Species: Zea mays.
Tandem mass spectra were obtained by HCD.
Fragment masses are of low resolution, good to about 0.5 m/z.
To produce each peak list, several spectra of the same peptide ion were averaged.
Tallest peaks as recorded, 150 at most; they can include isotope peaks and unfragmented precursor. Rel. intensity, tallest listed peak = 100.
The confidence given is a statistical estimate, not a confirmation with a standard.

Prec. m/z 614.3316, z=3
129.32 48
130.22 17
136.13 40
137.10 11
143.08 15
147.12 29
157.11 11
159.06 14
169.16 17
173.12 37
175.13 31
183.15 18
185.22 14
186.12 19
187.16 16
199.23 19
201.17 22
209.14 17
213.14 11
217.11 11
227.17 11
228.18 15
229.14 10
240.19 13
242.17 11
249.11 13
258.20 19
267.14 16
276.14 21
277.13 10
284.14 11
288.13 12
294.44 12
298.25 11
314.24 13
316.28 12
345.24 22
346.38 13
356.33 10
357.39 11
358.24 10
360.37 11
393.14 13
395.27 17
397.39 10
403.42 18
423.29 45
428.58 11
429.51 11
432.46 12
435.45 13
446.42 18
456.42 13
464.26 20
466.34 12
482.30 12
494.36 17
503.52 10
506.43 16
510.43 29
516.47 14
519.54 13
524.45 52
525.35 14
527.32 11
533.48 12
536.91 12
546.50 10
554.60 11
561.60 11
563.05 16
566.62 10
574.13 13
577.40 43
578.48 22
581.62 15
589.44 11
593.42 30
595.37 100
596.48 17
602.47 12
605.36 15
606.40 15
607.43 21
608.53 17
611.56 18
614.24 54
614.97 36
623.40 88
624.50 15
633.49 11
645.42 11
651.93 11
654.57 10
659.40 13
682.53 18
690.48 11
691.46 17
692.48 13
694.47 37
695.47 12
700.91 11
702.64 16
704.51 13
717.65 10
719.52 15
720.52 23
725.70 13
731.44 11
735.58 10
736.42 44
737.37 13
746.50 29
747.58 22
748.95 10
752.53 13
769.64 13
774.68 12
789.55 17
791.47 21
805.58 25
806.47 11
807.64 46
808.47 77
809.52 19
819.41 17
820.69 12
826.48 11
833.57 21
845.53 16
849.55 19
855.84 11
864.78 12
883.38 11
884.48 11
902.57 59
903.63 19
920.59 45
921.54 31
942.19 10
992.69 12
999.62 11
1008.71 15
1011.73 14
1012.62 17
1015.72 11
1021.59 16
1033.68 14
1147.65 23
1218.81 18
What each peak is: [(147.12, "y1"), (276.14, "y2"), (423.29, "y3"), (524.45, "y4"), (595.37, "y5"), (694.47, "y6"), (808.47, "y7"), (561.60, "y10++"), (1218.81, "y11"), (201.17, "b2"), (258.20, "b3"), (494.36, "b5"), (623.40, "b6"), (720.52, "b7"), (833.57, "b8"), (920.59, "b9"), (1033.68, "b10"), (1147.65, "b11"), (659.40, "b13++"), (791.47, "y7-NH3"), (183.15, "b2-H2O"), (240.19, "b3-H2O"), (605.36, "b6-H2O"), (902.57, "b9-H2O"), (173.12, "a2"), (525.35, "y4 M+1"), (596.48, "y5 M+1"), (624.50, "b6 M+1"), (695.47, "y6 M+1"), (809.52, "y7 M+1"), (903.63, "b9-H2O M+1")]
Best match: LSGVHEPLSINVATFEK (confidence 99%)
Modified residues: none
Backbone bonds with an ion: 14 of 16
Order not fixed by the main ion series: L1-S2, V4-H5